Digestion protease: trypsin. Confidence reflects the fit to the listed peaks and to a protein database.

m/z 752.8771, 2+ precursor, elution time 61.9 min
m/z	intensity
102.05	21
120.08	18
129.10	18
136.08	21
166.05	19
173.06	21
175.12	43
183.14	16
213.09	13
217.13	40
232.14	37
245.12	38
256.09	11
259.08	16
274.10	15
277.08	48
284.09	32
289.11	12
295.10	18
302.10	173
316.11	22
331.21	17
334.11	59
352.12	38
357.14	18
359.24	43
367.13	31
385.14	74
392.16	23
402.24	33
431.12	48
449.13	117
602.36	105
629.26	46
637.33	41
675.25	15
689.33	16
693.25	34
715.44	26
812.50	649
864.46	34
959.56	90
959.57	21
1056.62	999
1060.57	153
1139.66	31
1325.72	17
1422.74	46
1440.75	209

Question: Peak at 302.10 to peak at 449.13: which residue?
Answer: Gap of 147.03 observed, consistent with residue mass 147.04 for methionine (M) with oxidation.

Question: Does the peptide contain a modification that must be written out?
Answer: Yes. Modification(s): deamidation on N1 and oxidation on M4.

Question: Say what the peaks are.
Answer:
Imm-F 120.08
b2 173.06
y1 175.12
y2 232.14
a3 274.10
internal EM[+15.9949] 277.08
b3-H2O 284.09
b3 302.10
y3 331.21
internal GEM[+15.9949] 334.11
internal M[+15.9949]PF 392.16
b4-H2O 431.12
b4 449.13
y6 602.36
b6-CH4SO 629.26
b6-H2O 675.25
b6 693.25
y7 715.44
y8 812.50
y9 959.56
y10 1056.62
y11-CH4SO 1139.66
y13-CH4SO 1325.72

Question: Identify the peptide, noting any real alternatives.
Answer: N[+0.9840]GEM[+15.9949]PFPISLAVGR (very strong, 98%)

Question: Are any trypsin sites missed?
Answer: No missed cleavages.